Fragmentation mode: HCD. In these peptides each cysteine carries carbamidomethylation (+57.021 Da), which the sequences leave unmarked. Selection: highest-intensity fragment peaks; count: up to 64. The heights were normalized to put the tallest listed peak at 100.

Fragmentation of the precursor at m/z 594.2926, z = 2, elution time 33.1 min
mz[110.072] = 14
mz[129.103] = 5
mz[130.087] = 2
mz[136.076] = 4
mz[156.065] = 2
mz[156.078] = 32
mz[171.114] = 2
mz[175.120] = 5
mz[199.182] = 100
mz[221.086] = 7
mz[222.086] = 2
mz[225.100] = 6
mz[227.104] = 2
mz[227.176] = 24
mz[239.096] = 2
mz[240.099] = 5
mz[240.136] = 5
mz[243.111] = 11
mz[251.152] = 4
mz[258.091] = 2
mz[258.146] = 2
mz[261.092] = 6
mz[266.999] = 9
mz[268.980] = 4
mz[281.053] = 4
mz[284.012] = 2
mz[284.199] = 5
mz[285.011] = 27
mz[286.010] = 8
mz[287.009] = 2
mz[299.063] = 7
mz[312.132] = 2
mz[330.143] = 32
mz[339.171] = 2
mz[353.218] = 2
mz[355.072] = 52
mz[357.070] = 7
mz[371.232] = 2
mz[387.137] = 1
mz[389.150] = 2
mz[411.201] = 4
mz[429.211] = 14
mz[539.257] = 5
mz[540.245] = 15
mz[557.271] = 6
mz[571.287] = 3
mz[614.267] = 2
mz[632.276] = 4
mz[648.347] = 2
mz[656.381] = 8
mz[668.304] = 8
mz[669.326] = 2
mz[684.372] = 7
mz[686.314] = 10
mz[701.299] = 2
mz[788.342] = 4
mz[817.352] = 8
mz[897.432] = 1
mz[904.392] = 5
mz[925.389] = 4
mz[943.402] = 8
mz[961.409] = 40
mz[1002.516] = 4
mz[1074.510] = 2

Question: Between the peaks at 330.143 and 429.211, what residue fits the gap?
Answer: Observed difference: 99.068. Matching residue: valine (V). Residue mass: 99.068.

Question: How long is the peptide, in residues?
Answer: Length: 11 residues.

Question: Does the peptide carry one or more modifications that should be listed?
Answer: No.

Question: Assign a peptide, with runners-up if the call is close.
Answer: LLGSMEQVSSH (0.99)

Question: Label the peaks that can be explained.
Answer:
199.18: a2
961.41: y9
156.08: y1
330.14: y3
227.18: b2
540.25: y5-NH3
429.21: y4
110.07: imm H
243.11: y2
686.31: y6
817.35: y7
668.30: y6-H2O
943.40: y9-H2O
261.09: int. ME
225.10: y2-H2O
557.27: y5
904.39: y8
284.20: b3
240.14: int. LGS-H2O
539.26: y5-H2O
411.20: y4-H2O
312.13: y3-H2O
258.15: int. LGS
171.11: int. LG
389.15: int. MEQ
353.22: b4-H2O
371.23: b4

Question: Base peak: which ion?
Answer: Peak m/z 199.182 -> a2: the first 2 residues (LL), charge 1+, minus CO.

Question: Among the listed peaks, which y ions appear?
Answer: y1, y2, y3, y4, y5, y6, y7, y8 and y9.

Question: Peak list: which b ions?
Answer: b2, b3 and b4.

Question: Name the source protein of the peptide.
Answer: Integrator complex subunit 4 (INTS4, Q96HW7), residues 305 to 315.